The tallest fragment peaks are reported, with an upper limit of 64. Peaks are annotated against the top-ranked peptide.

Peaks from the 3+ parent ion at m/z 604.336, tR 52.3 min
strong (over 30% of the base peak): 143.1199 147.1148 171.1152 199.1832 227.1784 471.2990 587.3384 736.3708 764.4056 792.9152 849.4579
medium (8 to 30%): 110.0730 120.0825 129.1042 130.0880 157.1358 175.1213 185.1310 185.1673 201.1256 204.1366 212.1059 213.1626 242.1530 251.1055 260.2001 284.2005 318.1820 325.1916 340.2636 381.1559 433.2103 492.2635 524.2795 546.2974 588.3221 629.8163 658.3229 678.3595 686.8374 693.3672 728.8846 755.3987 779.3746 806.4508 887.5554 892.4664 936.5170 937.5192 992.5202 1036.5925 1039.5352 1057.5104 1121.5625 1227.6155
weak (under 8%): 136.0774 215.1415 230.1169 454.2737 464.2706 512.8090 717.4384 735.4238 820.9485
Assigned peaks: 147.1148 is y1 +K | 260.2001 is y2 +I | 471.2990 is y4 +PN | 717.4384 is y6 +FV | 887.5554 is y8 +GL | 512.8090 is y9^2 +H | 678.3595 is y12^2 +DTD | 728.8846 is y13^2 +T | 764.4056 is y14^2 +A | 820.9485 is y15^2 +I | 849.4579 is y16^2 +G | 171.1152 is b2 +IG | 284.2005 is b3 +I | 129.1042 is y1-H2O | 130.0880 is y1-NH3 | 454.2737 is y4-NH3 | 755.3987 is y14-H2O^2 | 143.1199 is a2 | 242.1530 is int(GIA) | 325.1916 is int(PNI) | 110.0730 is Imm-H | 120.0825 is Imm-F
Leading candidate: IGIATDTDHGLFVPNIK (prob. 99%)
PTMs: none
Chemical formula: C82H131N21O25
Theoretical neutral mass: 1809.9625 Da
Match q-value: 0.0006
Taxon: Carnobacterium maltaromaticum
Observed mass: 1809.986 Da

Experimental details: Experimental condition: material: bacterial cells; medium: meat simulation medium; time: exponential growth phase. Digestion enzyme: trypsin. The instrument in this experiment was Q Exactive HF-X; ions were fragmented by HCD.